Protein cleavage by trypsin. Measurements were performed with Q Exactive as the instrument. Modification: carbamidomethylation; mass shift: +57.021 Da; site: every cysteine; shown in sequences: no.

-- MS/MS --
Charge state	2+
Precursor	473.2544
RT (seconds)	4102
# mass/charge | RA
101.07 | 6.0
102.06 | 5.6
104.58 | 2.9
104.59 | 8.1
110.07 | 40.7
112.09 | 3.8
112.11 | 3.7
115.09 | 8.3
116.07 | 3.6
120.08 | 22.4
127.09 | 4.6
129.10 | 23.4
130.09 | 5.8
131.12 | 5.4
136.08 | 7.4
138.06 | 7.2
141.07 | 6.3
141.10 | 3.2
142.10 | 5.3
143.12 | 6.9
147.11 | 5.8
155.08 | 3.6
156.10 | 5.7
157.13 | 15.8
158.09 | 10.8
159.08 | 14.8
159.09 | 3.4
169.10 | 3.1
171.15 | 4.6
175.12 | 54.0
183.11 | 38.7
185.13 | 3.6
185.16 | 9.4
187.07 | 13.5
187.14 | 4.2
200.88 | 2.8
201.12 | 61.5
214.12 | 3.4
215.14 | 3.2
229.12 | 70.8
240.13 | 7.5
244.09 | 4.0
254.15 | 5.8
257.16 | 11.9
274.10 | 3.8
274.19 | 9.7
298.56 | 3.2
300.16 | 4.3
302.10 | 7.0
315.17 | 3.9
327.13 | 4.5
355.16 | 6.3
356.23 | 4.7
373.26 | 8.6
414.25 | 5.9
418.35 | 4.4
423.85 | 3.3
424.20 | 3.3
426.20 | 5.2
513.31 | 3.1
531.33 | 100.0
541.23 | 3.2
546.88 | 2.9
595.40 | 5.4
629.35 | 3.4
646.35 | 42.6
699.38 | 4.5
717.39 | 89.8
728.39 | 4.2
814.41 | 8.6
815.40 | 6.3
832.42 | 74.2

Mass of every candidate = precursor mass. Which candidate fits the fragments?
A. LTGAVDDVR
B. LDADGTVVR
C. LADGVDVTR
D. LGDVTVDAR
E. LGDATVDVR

B
For the b and y ions, the match counts are 4 for A, 9 for B, 5 for C, 2 for D and 3 for E.

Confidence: 0.99
Matched peaks: 175.12 is y1, 274.19 is y2, 373.26 is y3, 531.33 is y5, 646.35 is y6, 717.39 is y7, 832.42 is y8, 229.12 is b2, 300.16 is b3, 158.09 is y1-NH3, 257.16 is y2-NH3, 356.23 is y3-NH3, 513.31 is y5-H2O, 315.17 is y6-NH3^2, 699.38 is y7-H2O, 814.41 is y8-H2O, 201.12 is a2, 141.07 is internal GT-H2O, 159.08 is internal GT, 187.07 is internal DA, 244.09 is internal ADG, 302.10 is internal DAD, 112.09 is imm R-NH3